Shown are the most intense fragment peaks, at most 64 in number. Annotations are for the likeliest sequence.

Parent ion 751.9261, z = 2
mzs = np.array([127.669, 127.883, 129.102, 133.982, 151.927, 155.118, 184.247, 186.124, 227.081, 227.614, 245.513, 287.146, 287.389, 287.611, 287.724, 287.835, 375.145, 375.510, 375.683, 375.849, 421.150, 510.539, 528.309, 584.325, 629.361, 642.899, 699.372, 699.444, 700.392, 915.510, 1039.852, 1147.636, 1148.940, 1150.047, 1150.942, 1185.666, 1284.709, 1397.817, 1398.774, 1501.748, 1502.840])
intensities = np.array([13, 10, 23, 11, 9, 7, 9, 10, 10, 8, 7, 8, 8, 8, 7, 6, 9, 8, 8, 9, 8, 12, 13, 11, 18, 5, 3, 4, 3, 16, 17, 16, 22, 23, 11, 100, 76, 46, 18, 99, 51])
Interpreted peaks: y12 at 1147.636 | b6 at 528.309 | b7 at 629.361 | b8 at 700.392 | b13 at 1185.666 | b14 at 1284.709 | b15 at 1397.817 | b13-H2O^2 at 584.325
Peptide: LGGKATTASQAKAVLS
Certainty: strong
Calculated monoisotopic mass: 1501.8464 Da
Precursor error: -5.8 ppm
Matched intensity: 37%
Backbone bonds with an ion: 7 of 15
Source protein: Serpin H1 (SERPINH1, P50454)
Location: 83-98
Protein's organism: Homo sapiens
Observed mass: 1501.838 Da

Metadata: The sample was obtained from Homo sapiens. The sample: strain: SU-DIPG35; material: cultured cells; health: diffuse intrinsic pontine glioma; medium: tumor stem medium; extract: HLA-A2 peptide pull-down (BB7.2); method: Q Exactive Plus, nanoLC-MS/MS DDA. Undigested sample; no protease applied.